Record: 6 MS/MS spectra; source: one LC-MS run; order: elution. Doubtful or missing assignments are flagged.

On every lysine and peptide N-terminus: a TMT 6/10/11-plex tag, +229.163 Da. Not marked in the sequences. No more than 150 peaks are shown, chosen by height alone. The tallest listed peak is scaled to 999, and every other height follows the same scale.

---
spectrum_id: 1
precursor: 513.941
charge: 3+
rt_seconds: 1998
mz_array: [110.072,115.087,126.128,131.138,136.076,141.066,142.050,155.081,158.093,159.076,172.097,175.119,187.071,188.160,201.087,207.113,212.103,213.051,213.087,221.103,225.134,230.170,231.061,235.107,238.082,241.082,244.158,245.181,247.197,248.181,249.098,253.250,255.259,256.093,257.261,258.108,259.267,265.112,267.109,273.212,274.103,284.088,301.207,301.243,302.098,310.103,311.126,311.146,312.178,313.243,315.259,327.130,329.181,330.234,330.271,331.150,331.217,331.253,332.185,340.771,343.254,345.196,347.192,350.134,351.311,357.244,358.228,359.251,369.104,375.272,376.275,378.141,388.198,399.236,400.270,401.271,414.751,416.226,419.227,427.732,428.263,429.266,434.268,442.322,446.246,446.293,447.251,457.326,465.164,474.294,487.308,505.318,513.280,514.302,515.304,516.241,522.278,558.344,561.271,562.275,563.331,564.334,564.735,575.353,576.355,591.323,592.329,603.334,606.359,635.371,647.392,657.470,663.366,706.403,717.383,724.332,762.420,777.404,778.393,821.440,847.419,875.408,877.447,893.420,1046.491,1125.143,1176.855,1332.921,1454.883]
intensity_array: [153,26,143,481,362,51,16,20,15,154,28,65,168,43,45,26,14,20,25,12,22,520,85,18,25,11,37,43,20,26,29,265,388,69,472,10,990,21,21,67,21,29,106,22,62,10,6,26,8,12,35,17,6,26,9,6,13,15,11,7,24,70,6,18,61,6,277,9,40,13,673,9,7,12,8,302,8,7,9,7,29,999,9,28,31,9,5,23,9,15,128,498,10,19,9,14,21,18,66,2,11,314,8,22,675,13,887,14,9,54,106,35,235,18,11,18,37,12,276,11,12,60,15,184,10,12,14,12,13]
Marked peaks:
y1 376.28
y2 505.32
y3 576.36
y4 647.39
y5 762.42
y6 877.45
b1 301.21
b2 358.23
b3 429.27
b4 592.33
b5 663.37
b6 778.39
b7 893.42
y1-NH3 359.25
y2-H2O 487.31
y2-H2O^2+ 244.16
y3-H2O 558.34
b7-H2O 875.41
a1 273.21
a2 330.23
a3 401.27
a4 564.33
a5 635.37
internal-AD-CO 159.08
internal-AD 187.07
internal-AE 201.09
internal-AY-CO 207.11
internal-DN(+0.98) 231.06
internal-AY 235.11
internal-N(+0.98)AA 258.11
internal-ADN(+0.98) 302.10
internal-YAD 350.13
internal-YADN(+0.98) 465.16
imm(Y) 136.08
tag ion 230.17
tag reporter 126.13
tag reporter 131.14
Candidate: AGAYADN(+0.98)AAEK
Estimated confidence: 99%
Bonds covered: 10 of 10
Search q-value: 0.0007

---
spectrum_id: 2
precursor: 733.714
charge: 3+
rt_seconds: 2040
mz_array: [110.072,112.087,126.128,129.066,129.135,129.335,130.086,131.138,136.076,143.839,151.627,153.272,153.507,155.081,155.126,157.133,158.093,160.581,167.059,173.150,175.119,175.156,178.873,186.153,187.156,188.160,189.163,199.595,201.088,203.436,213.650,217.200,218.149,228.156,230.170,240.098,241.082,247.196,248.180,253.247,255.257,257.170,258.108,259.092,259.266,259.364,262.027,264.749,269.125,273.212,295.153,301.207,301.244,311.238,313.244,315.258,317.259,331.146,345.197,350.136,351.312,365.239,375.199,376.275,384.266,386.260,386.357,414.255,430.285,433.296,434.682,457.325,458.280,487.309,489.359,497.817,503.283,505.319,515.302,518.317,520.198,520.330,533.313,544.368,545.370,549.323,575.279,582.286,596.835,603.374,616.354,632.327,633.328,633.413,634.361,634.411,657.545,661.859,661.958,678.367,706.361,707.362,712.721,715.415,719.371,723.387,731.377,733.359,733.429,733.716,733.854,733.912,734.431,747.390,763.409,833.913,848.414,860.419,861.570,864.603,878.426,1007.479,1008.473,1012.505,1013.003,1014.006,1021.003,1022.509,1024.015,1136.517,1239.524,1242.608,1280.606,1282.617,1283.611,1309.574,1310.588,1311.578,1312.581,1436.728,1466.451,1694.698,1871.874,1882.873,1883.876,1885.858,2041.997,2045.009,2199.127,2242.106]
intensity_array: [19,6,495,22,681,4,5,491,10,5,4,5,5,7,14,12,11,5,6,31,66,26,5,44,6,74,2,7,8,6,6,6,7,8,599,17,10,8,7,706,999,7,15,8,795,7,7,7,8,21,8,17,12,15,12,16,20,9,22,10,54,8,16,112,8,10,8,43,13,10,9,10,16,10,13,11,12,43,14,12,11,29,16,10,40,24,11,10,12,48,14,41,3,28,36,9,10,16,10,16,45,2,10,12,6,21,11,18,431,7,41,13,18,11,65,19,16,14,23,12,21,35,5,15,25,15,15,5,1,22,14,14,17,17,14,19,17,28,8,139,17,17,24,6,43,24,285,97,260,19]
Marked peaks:
y1 376.28
y2 505.32
y3 634.36
y4 763.41
y5 878.43
y6 1007.48
y7 1136.52
y8^2+ 747.39
b2 414.26
b4 706.36
b6^2+ 596.84
b8 1436.73
y2-H2O 487.31
y3-H2O 616.35
y5-H2O 860.42
a2 386.26
a3 549.32
a4 678.37
prec^3+ 733.72
prec 2199.13
imm(Y) 136.08
tag ion 230.17
tag reporter 126.13
tag reporter 129.14
tag reporter 131.14
b4 isotope 707.36
y6 isotope 1008.47
Candidate: PSYEKEEDEEEK
Estimated confidence: 90%
Bonds covered: 9 of 11
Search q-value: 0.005

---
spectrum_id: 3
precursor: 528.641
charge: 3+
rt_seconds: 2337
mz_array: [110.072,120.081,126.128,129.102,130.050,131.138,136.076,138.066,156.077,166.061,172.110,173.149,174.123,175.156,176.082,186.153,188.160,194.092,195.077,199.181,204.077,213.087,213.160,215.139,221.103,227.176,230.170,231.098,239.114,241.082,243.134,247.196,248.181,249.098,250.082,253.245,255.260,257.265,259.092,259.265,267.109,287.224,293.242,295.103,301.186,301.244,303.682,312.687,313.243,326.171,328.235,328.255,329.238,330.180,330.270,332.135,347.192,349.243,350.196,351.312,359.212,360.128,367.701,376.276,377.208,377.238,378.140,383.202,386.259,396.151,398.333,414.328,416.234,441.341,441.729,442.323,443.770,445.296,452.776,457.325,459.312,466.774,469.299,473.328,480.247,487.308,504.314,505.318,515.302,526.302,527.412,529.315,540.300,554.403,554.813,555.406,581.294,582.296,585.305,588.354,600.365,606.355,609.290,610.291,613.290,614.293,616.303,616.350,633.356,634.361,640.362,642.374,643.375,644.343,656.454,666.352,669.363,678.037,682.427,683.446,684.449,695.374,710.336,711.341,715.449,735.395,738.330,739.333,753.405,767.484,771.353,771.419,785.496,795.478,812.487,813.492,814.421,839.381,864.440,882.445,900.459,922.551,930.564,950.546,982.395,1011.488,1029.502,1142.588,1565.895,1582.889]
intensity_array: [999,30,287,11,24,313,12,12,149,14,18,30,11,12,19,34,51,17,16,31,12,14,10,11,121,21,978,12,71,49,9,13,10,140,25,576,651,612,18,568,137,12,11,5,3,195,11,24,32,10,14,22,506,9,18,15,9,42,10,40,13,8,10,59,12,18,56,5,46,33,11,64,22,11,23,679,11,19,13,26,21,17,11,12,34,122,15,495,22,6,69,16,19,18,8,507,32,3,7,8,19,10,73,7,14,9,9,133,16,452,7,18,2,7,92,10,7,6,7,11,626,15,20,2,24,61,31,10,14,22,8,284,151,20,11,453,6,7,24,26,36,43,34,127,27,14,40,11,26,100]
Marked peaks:
y2 505.32
y3 634.36
y4 771.42
y5 900.46
y6 1029.50
y7 1142.59
b1 329.24
b2 442.32
b3 555.41
b4 684.45
b5 813.49
b6 950.55
b7^2+ 540.30
y1-H2O 130.05
y2-H2O 487.31
y3-H2O 616.35
y4-H2O 753.41
y4-H2O^2+ 377.21
y5-H2O 882.45
y5-H2O^2+ 441.73
y6-H2O 1011.49
b5-H2O 795.48
b6-H2O^2+ 466.77
a1 301.24
a2 414.33
a4 656.45
a5 785.50
a6 922.55
internal-LL-CO 199.18
internal-LE-CO 215.14
internal-LL 227.18
internal-EE-CO 231.10
internal-EH-CO 239.11
internal-EE-H2O 241.08
internal-LE 243.13
internal-EH-H2O 249.10
internal-EE 259.09
internal-EH 267.11
internal-EEH-H2O 378.14
internal-EEH 396.15
imm(H) 110.07
tag ion 230.17
tag reporter 126.13
tag reporter 131.14
Candidate: VLLEEHEKE
Estimated confidence: 99%
Bonds covered: 7 of 8
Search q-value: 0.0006

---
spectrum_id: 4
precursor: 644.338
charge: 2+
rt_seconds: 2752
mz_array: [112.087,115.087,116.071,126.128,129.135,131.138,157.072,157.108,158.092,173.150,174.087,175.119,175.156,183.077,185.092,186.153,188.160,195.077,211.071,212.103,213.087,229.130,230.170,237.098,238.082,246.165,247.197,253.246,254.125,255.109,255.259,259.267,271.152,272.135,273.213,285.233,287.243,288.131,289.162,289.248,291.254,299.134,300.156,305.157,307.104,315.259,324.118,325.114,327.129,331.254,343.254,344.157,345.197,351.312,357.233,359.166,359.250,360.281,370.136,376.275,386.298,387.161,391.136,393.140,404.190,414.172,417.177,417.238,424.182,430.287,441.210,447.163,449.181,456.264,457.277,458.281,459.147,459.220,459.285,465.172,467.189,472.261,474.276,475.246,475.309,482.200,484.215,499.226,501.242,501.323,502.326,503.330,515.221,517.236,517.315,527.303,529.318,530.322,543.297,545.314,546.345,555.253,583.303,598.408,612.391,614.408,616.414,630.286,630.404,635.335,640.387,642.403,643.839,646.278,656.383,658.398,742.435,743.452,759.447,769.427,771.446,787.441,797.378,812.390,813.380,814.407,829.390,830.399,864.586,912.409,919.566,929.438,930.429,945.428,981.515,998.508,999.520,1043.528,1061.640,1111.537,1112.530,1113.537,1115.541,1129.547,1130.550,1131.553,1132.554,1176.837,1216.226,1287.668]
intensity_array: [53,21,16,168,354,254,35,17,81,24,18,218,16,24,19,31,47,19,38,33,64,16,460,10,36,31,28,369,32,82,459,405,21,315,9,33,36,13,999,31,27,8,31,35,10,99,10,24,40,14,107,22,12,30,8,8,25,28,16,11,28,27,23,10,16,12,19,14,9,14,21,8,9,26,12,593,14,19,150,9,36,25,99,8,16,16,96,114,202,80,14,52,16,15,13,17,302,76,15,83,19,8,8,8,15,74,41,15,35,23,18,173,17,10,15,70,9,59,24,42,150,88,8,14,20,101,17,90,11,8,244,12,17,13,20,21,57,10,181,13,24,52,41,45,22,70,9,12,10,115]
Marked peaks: none
Candidate: no confident match

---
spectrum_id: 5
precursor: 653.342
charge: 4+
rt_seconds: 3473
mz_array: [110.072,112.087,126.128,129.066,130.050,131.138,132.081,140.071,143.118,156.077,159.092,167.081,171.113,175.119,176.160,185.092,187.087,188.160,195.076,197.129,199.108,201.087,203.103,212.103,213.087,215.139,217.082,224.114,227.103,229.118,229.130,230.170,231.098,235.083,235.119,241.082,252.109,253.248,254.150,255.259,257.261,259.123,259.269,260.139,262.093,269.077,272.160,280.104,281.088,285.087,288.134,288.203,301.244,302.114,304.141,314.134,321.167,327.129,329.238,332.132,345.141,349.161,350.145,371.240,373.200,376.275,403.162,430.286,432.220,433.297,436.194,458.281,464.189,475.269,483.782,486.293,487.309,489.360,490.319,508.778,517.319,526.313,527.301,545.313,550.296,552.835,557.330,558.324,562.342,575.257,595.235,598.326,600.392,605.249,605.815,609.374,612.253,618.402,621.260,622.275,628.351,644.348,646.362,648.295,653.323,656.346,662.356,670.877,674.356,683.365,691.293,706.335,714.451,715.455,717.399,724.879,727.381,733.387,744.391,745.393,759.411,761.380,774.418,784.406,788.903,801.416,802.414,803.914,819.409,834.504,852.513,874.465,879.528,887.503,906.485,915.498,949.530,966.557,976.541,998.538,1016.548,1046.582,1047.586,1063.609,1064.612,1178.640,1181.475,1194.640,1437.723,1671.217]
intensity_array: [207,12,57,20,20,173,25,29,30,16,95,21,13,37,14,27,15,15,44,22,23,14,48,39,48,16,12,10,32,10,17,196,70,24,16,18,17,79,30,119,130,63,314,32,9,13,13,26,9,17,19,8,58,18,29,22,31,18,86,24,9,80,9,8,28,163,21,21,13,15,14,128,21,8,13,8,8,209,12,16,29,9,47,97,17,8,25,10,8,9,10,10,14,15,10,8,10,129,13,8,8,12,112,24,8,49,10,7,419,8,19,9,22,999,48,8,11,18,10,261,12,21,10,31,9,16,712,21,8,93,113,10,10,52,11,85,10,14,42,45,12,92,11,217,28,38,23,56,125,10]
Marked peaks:
y1 376.28
y2 489.36
y3 618.40
y4 715.46
y5 852.51
y6 966.56
y6^2+ 483.78
y7 1063.61
y8 1178.64
y10^2+ 733.39
y18^3+ 761.38
b1 329.24
b2 458.28
b3 545.31
b4 674.36
b5 745.39
b6 802.41
b7 915.50
b8 1016.55
y3-H2O 600.39
y5-H2O 834.50
y6-NH3 949.53
y6-NH3^2+ 475.27
y7-NH3 1046.58
y10-NH3^2+ 724.88
y11-H2O^2+ 788.90
b3-H2O 527.30
b4-H2O 656.35
b5-H2O 727.38
b6-H2O 784.41
b8-H2O 998.54
a1 301.24
a2 430.29
a3 517.32
a4 646.36
a5 717.40
a6 774.42
a7 887.50
internal-AG 129.07
internal-GL-CO 143.12
internal-GL 171.11
internal-N(+0.98)P-CO 185.09
internal-LT-H2O 197.13
internal-PE-CO 199.11
internal-EA 201.09
internal-TE-CO 203.10
internal-PN 212.10
internal-N(+0.98)P 213.09
internal-LT 215.14
internal-ES 217.08
internal-NH-CO 224.11
internal-PE 227.10
internal-TE 231.10
internal-HP 235.12
internal-NH 252.11
internal-GLT-H2O 254.15
internal-TW-CO 260.14
internal-GLT 272.16
internal-TW 288.13
internal-WN(+0.98) 302.11
internal-N(+0.98)PN 327.13
internal-SEAG 345.14
internal-PNH 349.16
internal-TWN(+0.98) 403.16
internal-N(+0.98)PNH 464.19
internal-PNHPE 575.26
imm(H) 110.07
imm(W) 159.09
tag ion 230.17
tag reporter 126.13
tag reporter 131.14
y7-NH3 isotope 1047.59
y7 isotope 1064.61
Candidate: VESEAGLTETWN(+0.98)PNHPELK
Estimated confidence: 98%
Bonds covered: 17 of 18
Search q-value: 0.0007

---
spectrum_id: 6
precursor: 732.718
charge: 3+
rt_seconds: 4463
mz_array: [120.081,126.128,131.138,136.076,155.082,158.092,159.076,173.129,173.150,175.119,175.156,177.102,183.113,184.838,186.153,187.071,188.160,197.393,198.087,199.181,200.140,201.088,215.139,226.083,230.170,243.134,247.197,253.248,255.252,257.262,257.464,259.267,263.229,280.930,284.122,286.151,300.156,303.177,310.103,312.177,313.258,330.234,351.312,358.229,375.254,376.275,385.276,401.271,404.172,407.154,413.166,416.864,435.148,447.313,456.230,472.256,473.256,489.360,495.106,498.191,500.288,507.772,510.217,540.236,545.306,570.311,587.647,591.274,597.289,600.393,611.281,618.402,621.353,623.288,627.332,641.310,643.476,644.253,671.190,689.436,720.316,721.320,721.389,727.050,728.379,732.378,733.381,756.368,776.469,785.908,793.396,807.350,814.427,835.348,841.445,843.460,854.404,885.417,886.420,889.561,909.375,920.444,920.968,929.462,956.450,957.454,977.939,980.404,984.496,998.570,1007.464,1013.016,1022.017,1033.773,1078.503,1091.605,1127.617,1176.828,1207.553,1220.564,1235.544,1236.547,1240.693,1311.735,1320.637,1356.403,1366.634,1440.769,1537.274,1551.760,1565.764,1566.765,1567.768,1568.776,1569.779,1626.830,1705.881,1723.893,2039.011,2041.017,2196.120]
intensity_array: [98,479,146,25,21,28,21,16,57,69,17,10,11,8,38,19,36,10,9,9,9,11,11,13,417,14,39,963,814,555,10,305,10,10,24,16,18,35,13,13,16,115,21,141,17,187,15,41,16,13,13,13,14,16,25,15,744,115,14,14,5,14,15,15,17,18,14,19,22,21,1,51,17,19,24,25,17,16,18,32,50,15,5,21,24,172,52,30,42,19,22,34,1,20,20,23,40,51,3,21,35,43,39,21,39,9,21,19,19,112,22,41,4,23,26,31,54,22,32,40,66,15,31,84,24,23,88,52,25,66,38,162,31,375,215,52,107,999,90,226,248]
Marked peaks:
y1 376.28
y2 489.36
y3 618.40
y4 689.44
y5 776.47
y6 889.56
y8 1127.62
y9 1240.69
y10 1311.74
y11 1440.77
y13 1626.83
y14 1723.89
b1 358.23
b2 473.26
b3 570.31
b4 627.33
b5 756.37
b6 885.42
b7 956.45
b9 1220.56
y3-H2O 600.39
y14-H2O 1705.88
b2-NH3 456.23
a1 330.23
a5 728.38
prec-NH3^3+ 727.05
internal-PGE 284.12
internal-PGEE 413.17
internal-PGEEAI 597.29
tag ion 230.17
tag reporter 126.13
tag reporter 131.14
b6 isotope 886.42
b7 isotope 957.45
Candidate: QDPGEEAIESLSAELK plus a sodium ion in place of a proton (+21.982 Da), site not determined
Estimated confidence: 90%

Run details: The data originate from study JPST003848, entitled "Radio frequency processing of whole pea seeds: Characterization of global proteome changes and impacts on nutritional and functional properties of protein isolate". This sample is of Lathyrus oleraceus subsp. oleraceus origin. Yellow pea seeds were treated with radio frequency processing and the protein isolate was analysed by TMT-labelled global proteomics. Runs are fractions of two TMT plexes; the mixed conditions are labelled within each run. Experimental condition: material: seed protein isolate. Digested with trypsin. The peptides were measured on Q Exactive.